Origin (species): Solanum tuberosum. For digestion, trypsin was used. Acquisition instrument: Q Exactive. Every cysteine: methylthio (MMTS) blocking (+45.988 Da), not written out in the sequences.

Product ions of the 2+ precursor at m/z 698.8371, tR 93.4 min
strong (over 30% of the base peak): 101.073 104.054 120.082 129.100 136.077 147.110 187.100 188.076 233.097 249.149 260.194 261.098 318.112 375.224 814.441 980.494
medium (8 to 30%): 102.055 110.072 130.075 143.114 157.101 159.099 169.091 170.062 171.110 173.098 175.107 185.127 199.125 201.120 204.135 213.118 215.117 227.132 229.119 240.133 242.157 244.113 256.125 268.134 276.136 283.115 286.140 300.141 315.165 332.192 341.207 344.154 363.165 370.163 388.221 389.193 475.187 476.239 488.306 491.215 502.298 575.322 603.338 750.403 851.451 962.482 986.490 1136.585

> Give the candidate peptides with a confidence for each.
MEGVETFDIDLK
Probability: 0.99

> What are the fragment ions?
147.110: y_1, 260.194: y_2, 375.224: y_3, 488.306: y_4, 603.338: y_5, 750.403: y_6, 851.451: y_7, 980.494: y_8, 1136.585: y_10, 318.112: b_3, 962.482: y_8-H2O, 233.097: a_2, 286.140: int EGV, 491.215: int FDID, 102.055: Imm-E, 104.054: Imm-M, 120.082: Imm-F